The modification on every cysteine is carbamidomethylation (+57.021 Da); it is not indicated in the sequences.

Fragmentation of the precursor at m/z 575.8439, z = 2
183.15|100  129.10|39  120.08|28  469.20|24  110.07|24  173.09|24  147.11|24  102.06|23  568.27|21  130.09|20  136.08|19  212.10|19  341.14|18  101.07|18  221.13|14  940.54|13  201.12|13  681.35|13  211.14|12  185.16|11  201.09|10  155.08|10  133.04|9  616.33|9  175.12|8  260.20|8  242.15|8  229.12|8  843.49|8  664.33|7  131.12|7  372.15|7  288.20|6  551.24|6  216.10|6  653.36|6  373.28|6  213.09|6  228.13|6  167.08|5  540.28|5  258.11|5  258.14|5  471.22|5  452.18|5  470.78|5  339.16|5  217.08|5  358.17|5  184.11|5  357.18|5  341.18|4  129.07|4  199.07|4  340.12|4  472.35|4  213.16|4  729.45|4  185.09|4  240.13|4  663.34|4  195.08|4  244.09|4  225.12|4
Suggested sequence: PIPNEQVLIK
Conf.: 99%
PTMs: none; Molecular formula: C53H91N13O15; Calculated monoisotopic mass: 1149.6758 Da; Mass error: -2.2 ppm; Matched intensity: 52%; Bonds covered: 7 of 9; Stretches of unproven order: P1-I2, E5-Q6
Matched peaks: 101.07 -> immonium Q; 102.06 -> immonium E; 129.10 -> y(1)-H2O; 130.09 -> y(1)-NH3; 147.11 -> y(1); 183.15 -> a(2); 211.14 -> b(2); 260.20 -> y(2); 339.16 -> int EQV-H2O; 341.14 -> int PNE; 357.18 -> int EQV; 372.15 -> int NEQ; 373.28 -> y(3); 469.20 -> int PNEQ; 470.78 -> y(8)^2; 471.22 -> int NEQV; 472.35 -> y(4); 568.27 -> int PNEQV; 681.35 -> int PNEQVL; 729.45 -> y(6); 843.49 -> y(7); 940.54 -> y(8)

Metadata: Material from Rattus norvegicus was analysed. Scent marks, urine or clitoral gland extracts diluted in 25 mM ammonium bicarbonate, in-solution trypsin digestion; nanoLC C18 (50 cm) 3-40% acetonitrile gradient, Q Exactive or Q Exactive HF, DDA top-10 HCD, label-free quantification. Cleavage enzyme: trypsin.